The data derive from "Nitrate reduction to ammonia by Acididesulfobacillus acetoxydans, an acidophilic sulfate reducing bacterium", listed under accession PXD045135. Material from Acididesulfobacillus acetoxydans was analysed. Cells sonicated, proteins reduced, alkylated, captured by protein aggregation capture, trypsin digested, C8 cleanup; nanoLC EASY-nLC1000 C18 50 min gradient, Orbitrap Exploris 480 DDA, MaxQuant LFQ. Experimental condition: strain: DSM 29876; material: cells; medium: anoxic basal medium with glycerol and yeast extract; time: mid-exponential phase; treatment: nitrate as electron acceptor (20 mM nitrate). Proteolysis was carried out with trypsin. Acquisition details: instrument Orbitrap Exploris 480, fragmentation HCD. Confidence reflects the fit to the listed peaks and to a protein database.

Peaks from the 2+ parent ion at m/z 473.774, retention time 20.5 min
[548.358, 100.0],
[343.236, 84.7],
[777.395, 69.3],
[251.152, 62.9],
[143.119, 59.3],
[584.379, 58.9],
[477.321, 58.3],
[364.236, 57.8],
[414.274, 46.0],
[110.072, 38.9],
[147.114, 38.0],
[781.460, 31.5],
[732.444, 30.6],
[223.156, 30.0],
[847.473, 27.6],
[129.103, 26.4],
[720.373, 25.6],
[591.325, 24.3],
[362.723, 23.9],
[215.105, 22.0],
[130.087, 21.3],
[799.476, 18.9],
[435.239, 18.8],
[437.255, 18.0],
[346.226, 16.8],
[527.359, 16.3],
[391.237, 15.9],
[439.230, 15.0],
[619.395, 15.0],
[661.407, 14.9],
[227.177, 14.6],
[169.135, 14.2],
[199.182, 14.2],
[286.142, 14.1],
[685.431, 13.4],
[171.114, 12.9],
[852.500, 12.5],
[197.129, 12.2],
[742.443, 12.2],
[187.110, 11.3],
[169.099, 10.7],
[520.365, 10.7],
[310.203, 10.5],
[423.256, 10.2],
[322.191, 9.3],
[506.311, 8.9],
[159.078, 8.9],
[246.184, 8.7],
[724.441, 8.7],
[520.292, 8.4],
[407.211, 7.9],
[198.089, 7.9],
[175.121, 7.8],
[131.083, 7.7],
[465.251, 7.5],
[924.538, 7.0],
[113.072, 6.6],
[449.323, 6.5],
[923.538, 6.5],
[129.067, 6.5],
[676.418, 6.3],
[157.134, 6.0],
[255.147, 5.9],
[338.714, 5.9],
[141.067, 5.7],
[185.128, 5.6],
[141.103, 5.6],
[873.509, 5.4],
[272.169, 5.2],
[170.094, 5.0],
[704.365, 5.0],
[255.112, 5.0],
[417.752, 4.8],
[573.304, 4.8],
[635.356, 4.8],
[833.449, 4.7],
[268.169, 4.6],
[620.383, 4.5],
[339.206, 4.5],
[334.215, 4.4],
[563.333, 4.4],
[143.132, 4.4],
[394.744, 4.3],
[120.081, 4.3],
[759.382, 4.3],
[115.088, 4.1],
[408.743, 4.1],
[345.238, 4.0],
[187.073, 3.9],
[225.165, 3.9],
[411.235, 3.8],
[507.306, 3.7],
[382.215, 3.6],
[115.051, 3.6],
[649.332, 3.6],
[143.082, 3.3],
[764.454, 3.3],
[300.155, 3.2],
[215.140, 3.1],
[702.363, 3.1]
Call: VDALIYPR
ID confidence: 90%
Modifications: none
Molecular formula: C44H71N11O12
Matched intensity: 10%
Backbone bonds with an ion: 5 of 7
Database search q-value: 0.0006
From protein: Sporulation protein YabP (DEACI_0536, A0A8S0WE71)
Position in protein: 78-85
Taxon: Acididesulfobacillus acetoxydans
Precursor neutral mass: 945.533 Da
What each peak is: 175.121 [y1], 187.110 [a2], 215.105 [b2], 255.147 [y2-17], 286.142 [b3], 435.239 [y3], 661.407 [y5], 732.444 [y6], 847.473 [y7]
Probable second peptide in the scan: HLIIAAGGTGLAPVK [z=3] - 147.114 [y1], 246.184 [y2], 251.152 [b2], 343.236 [y3], 364.236 [b3], 414.274 [y4], 477.321 [b4], 527.359 [y5], 548.358 [b5], 584.379 [y6], 619.395 [b6], 676.418 [b7], 685.431 [y7], 799.476 [y9]